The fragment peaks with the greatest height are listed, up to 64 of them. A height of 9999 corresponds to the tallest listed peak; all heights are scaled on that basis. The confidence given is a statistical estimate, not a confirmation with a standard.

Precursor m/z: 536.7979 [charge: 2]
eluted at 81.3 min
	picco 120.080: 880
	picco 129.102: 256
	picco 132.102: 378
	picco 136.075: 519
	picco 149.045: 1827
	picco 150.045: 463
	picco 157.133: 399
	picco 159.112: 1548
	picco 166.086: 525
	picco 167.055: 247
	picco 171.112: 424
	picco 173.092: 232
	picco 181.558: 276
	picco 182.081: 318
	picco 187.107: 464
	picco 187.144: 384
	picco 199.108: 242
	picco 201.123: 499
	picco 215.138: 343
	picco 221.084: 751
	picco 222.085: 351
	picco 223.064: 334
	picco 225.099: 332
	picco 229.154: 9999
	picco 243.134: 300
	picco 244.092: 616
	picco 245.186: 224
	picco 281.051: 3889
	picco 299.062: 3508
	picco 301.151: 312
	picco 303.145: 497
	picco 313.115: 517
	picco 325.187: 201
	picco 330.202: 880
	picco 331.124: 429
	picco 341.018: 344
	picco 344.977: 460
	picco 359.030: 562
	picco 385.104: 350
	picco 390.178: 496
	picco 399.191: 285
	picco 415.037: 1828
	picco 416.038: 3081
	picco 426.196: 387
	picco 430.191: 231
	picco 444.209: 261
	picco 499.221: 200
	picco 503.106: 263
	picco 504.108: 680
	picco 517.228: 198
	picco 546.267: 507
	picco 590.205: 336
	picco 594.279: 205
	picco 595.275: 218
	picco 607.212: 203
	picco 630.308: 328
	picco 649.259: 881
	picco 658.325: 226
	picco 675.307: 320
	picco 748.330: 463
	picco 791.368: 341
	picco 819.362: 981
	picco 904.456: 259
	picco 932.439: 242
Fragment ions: 132.102 -> y1, 159.112 -> a2, 187.107 -> b2, 229.154 -> y2, 301.151 -> b3, 313.115 -> int NES-H2O, 330.202 -> y3, 331.124 -> int NES, 430.191 -> b4, 444.209 -> int NESL, 517.228 -> b5, 630.308 -> b6
Best match: SVNESLLTPL
Confidence: secure
Molecular formula: C47H81N11O17
Intensity explained: 32%
Peptide ends: one end was not made by the enzyme
Residues the ladder does not order: S1-V2

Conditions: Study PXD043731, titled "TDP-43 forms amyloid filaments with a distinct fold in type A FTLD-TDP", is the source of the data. The sample under study is from Homo sapiens. Proteolysis was carried out with chymotrypsin. Fragment spectra were generated by HCD and measured on Orbitrap Eclipse.